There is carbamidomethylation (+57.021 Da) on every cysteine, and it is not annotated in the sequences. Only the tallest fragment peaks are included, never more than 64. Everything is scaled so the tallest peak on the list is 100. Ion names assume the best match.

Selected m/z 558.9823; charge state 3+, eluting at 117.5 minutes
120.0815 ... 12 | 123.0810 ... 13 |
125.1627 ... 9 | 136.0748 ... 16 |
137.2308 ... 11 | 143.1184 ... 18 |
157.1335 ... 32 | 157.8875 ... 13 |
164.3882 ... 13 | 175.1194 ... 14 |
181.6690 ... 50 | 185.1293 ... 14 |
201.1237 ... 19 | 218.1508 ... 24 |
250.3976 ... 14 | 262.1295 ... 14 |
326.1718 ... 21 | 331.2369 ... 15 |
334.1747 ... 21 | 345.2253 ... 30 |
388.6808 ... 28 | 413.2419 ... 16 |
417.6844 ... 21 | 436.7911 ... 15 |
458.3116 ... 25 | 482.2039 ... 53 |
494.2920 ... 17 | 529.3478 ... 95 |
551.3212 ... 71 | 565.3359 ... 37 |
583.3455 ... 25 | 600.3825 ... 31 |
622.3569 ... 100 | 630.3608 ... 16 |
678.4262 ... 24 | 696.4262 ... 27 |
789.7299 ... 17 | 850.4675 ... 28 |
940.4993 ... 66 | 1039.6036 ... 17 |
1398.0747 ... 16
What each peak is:
- y2, 218.1508
- y3, 331.2369
- y4, 494.2920
- y5, 551.3212
- y6, 622.3569
- y8, 850.4675
- b6, 583.3455
- b7, 696.4262
- b9, 940.4993
- y2-NH3, 201.1237
- b6-H2O, 565.3359
- b7-H2O, 678.4262
- internal LA-CO, 157.1335
- internal LA, 185.1293
- internal GYL, 334.1747
- Imm-Y, 136.0748
Top candidate: TPGLLTIEDLAGYLAK (99%)
Mods: none
Calculated monoisotopic mass: 1673.9240 Da
Intensity explained: 48%
Bonds covered: 9 of 15
Species: Mycobacterium tuberculosis
Precursor neutral mass: 1673.925 Da
Residues whose order the peaks leave open: T1-T6, A15-K16

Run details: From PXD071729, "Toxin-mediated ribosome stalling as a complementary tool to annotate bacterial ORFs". The biological material was derived from Mycobacterium tuberculosis H37Rv. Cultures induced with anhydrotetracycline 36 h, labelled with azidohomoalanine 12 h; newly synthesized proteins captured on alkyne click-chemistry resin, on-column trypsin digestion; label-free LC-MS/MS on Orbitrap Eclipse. Digestion enzyme: trypsin. The instrument in this experiment was Orbitrap Eclipse.